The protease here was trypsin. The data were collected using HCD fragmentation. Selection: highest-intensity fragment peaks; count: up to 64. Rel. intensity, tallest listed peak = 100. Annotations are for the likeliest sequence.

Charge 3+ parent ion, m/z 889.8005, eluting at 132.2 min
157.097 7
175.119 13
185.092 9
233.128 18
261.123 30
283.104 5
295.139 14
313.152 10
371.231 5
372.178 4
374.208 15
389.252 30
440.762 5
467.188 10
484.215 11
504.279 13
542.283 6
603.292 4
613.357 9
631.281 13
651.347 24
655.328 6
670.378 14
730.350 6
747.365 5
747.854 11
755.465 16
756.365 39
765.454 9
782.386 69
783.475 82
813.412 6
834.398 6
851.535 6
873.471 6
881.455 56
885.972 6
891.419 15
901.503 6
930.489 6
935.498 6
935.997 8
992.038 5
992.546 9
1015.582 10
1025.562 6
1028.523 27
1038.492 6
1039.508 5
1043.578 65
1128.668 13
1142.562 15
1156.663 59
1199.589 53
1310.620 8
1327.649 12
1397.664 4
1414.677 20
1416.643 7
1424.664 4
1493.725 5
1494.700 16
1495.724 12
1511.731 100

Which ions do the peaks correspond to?
175.119 = y1, 389.252 = y3, 504.279 = y4, 651.347 = y5, 782.386 = y6, 881.455 = y7, 1028.523 = y8, 1142.562 = y9, 1199.589 = y10, 1327.649 = y11, 1414.677 = y12, 1511.731 = y13, 756.365 = y13^2, 371.231 = b3, 613.357 = b5, 670.378 = b6, 440.762 = b8^2, 1043.578 = b9, 1156.663 = b10, 1310.620 = y11-NH3, 655.328 = y11-H2O^2, 1397.664 = y12-NH3, 1493.725 = y13-H2O, 1494.700 = y13-NH3, 747.365 = y13-H2O^2, 747.854 = y13-NH3^2, 765.454 = b7-H2O, 1025.562 = b9-H2O, 1015.582 = a9, 1128.668 = a10, 157.097 = internal-PS-CO, 185.092 = internal-PS, 233.128 = internal-PY-CO, 261.123 = internal-PY, 295.139 = internal-PSQ-H2O, 313.152 = internal-PSQ, 372.178 = internal-LEE, 374.208 = internal-LPY, 484.215 = internal-PSQGN, 631.281 = internal-PSQGNF

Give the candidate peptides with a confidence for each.
KLEELGLPYIPSQGNFVMFDTLR
ID confidence: secure

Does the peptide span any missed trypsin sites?
Yes, 1: after K1.

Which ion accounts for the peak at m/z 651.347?
The m/z 651.347 peak is y5, meaning the last 5 residues (FDTLR), charge 1+.

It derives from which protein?
Histidinol-phosphate aminotransferase (hisC, P60998, Bdellovibrio bacteriovorus), residues 295 to 317.